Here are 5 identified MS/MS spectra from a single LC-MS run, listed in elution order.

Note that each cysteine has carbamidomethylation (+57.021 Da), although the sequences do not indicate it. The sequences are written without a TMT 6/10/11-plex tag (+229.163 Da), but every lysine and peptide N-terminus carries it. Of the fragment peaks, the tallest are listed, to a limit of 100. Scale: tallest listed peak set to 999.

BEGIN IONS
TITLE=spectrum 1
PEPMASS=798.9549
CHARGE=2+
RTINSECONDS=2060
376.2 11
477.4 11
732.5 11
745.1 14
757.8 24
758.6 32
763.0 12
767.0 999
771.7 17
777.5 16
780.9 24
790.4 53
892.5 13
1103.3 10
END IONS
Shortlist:
  SIM(ox)QSNTLTK [90%]
Precursor error: -0.4 ppm; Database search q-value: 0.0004; Organism: Homo sapiens; Measured neutral mass: 1595.895 Da
Matched peaks:
ion	m/z
y1	376.2
y2	477.4

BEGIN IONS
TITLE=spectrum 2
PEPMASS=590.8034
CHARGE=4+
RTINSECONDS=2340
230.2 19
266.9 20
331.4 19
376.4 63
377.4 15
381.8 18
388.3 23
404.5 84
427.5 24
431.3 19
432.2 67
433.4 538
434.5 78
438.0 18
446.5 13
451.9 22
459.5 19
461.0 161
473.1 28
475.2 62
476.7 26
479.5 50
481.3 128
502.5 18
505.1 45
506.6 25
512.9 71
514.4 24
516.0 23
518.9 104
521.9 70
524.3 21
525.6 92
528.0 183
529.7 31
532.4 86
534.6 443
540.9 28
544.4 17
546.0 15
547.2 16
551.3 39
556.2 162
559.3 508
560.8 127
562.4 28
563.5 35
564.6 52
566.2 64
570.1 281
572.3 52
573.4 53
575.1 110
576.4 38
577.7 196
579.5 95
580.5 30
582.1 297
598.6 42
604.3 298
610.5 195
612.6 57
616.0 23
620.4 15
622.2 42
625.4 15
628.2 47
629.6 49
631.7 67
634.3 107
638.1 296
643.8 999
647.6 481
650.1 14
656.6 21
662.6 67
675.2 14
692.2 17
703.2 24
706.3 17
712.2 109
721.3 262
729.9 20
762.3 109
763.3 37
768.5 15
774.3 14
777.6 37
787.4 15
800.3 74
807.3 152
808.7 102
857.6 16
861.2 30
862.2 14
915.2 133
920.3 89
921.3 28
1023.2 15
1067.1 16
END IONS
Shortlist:
  ADM(ox)EDLM(ox)SSKDDVGK [99%]
Precursor error: -0.5 ppm; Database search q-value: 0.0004; Organism: Homo sapiens; Measured neutral mass: 2359.184 Da
Matched peaks:
ion	m/z
y1	376.4
y2	433.4
y3	532.4
y5	762.3
y7^2+	604.3
y9^2+	721.3
y9^3+	481.3
y10^2+	777.6
y10^3+	518.9
b5	807.3
b6	920.3
b6^2+	461.0
b7^2+	534.6
b8^2+	577.7
b12^2+	915.2
y3-18	514.4
y9-18^2+	712.2
a2	388.3
y8^2+ or y4	647.6
y1 isotope	377.4
y2 isotope	434.5
y5 isotope	763.3
b6 isotope	921.3

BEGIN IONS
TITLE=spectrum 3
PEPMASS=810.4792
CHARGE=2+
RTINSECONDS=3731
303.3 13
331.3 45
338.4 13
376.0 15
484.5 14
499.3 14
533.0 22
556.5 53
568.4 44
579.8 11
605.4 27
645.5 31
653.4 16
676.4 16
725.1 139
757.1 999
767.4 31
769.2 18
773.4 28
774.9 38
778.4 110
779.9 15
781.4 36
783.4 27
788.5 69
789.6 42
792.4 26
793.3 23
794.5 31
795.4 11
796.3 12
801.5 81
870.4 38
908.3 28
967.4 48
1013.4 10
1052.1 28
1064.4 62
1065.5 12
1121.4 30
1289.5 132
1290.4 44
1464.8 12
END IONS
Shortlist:
  TPAGPPPPPPPPLR [99%]
Precursor error: +2.5 ppm; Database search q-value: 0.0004; Organism: Homo sapiens; Measured neutral mass: 1618.944 Da
Matched peaks:
ion	m/z
y6	676.4
y7	773.4
y8	870.4
y9	967.4
y10	1064.4
y10^2+	533.0
y11	1121.4
y13	1289.5
y13^2+	645.5
b1	331.3
precursor-18^2+	801.5
y10 isotope	1065.5
y13 isotope	1290.4

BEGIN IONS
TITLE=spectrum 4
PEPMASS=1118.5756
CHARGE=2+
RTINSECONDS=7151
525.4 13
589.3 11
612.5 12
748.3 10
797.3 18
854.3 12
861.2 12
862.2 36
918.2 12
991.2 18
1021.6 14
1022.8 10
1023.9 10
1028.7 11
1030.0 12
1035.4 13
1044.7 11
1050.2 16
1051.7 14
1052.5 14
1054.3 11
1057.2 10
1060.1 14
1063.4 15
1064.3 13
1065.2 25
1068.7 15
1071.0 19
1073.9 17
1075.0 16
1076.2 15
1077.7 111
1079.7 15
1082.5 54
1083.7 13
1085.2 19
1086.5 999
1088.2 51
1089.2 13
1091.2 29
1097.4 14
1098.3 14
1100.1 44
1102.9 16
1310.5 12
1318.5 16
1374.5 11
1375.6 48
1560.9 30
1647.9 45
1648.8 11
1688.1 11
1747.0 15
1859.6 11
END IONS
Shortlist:
  M(ox)LVSGQGPVMENAQGLGFR [90%]
Precursor error: +1.0 ppm; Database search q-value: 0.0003; Organism: Homo sapiens; Measured neutral mass: 2235.137 Da
Matched peaks:
ion	m/z
y8	862.2
y13	1375.6
y15	1560.9
y16	1647.9
a9	1086.5
y16 isotope	1648.8

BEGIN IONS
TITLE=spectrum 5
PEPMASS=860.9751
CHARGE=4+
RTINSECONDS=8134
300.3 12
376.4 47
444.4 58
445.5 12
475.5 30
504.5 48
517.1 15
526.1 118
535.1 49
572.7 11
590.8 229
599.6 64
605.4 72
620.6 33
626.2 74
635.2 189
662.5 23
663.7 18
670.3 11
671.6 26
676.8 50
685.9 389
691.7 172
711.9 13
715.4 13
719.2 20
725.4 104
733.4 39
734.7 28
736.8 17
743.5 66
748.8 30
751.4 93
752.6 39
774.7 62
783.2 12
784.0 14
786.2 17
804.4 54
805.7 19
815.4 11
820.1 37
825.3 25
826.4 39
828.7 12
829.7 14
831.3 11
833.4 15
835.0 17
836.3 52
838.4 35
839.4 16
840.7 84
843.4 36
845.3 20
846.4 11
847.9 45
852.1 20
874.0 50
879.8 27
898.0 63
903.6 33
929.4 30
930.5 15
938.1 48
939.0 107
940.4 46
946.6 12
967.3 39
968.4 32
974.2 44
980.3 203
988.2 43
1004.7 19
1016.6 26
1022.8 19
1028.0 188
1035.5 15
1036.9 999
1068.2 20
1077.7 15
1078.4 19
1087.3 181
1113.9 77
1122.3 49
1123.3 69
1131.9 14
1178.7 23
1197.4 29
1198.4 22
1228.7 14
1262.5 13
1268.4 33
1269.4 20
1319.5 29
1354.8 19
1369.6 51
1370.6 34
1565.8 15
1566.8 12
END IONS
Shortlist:
  DVPPLSETEATPVPIKDM(ox)EIAQTQK [99%]
Precursor error: -0.5 ppm; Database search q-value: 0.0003; Organism: Homo sapiens; Measured neutral mass: 3439.871 Da
Matched peaks:
ion	m/z
y2	504.5
y3	605.4
y5	804.4
y12^2+	939.0
y13^2+	988.2
y14^2+	1036.9
y14^3+	691.7
y15^2+	1087.3
b2	444.4
b5	751.4
b6	838.4
b10^2+	635.2
b11	1369.6
y14-17^2+ or y14-18^2+	1028.0
b2 isotope	445.5
b6 isotope	839.4
b11 isotope	1370.6

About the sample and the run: The sample is from Homo sapiens. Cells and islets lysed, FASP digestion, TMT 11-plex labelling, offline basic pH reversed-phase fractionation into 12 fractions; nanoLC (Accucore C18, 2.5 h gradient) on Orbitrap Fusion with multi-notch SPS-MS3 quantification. Sample conditions: run type: fraction series; material: hiPSC-derived pancreatic endocrine cells and adult pancreatic islets (mixed in TMT pool); extract: basic pH reversed-phase peptide fraction. Proteolysis: trypsin. Instrument and fragmentation method: Orbitrap Fusion, CID. MS2 resolution: low (0.5 m/z tolerance).